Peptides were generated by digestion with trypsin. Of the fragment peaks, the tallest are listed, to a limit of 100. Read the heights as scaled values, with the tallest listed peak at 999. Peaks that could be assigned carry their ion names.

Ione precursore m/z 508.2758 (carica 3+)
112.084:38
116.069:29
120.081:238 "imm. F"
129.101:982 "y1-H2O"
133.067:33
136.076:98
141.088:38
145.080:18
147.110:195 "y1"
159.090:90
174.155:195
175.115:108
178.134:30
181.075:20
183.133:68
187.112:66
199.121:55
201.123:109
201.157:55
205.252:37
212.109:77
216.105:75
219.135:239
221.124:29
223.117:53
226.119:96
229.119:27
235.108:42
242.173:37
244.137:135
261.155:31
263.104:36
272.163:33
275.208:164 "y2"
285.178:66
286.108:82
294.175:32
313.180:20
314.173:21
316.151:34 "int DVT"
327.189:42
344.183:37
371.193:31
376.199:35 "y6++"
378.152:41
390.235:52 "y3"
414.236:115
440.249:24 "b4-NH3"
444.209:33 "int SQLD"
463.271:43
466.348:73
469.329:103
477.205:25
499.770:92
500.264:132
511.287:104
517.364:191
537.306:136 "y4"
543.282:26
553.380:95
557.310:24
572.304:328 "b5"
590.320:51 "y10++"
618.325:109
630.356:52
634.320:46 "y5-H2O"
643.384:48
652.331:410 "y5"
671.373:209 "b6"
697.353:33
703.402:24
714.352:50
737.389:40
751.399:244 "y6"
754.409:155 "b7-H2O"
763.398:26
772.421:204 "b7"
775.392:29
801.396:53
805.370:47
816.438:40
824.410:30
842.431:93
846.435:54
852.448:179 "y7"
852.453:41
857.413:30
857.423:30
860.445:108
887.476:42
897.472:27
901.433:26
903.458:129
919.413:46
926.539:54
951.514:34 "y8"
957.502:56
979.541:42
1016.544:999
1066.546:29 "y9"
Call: KSQLDVTVDFDKK
Probability: 99%
PTMs: none; Formula: C67H111N17O23; Mass error: +1.1 ppm; Share of listed intensity explained: 40%; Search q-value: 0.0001